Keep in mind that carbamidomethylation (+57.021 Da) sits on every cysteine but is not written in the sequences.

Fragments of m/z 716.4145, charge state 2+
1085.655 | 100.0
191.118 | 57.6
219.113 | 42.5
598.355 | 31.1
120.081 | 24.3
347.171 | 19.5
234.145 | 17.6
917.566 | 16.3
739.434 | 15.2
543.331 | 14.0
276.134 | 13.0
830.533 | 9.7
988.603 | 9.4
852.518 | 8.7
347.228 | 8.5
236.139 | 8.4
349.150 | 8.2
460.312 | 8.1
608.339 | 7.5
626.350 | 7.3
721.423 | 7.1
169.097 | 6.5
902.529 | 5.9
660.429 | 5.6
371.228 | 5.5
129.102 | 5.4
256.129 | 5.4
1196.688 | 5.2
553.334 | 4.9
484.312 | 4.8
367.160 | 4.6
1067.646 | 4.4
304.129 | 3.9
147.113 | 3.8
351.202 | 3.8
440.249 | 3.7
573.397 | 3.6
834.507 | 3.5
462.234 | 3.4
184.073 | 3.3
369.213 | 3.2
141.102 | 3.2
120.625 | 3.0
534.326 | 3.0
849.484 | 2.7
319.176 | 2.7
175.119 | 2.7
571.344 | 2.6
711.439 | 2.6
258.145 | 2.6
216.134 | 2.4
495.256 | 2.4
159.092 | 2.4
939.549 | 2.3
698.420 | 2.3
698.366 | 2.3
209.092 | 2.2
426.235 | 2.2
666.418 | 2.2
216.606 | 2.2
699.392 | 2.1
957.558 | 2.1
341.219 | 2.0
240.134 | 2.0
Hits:
1. AFQPASLGSLLISK: confident, 99%
Modified residues: none
Elemental formula: C66H110N16O19
Bonds covered: 11 of 13
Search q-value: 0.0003
From protein: Saccharopine dehydrogenase (A0A0F7SZ29)
Organism: Phaffia rhodozyma
Measured neutral mass: 1430.814 Da
Residues whose order the peaks leave open: A1-F2, L7-G8
Ions assigned: 147.113 y1 +K, 234.145 y2 +S, 347.228 y3 +I, 460.312 y4 +L, 573.397 y5 +L, 660.429 y6 +S, 830.533 y8 +LG, 917.566 y9 +S, 988.603 y10 +A, 1085.655 y11 +P, 543.331 y11^2, 219.113 b2 +AF, 347.171 b3 +Q, 129.102 y1-H2O, 216.134 y2-H2O, 1067.646 y11-H2O, 534.326 y11-H2O^2, 1196.688 y12-NH3, 598.355 y12-H2O^2, 191.118 a2, 319.176 a3, 141.102 int(PA-CO), 169.097 int(PA), 240.134 int(SLG-H2O), 256.129 int(PAS), 258.145 int(SLG), 276.134 int(FQ), 369.213 int(PASL), 371.228 int(LGSL), 426.235 int(PASLG), 120.081 F immonium

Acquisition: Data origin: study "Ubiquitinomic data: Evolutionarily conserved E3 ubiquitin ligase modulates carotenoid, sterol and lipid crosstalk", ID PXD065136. Sample organism: Phaffia rhodozyma. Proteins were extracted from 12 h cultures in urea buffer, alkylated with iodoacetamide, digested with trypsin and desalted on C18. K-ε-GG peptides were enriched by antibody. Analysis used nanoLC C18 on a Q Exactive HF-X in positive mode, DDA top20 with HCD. Sample details: strain: CBS 6938; material: cells; time: 12 h culture; extract: K-ε-GG ubiquitin remnant peptide enrichment. Digestion protease: trypsin. Fragmentation was carried out by HCD, with Q Exactive HF-X as the instrument.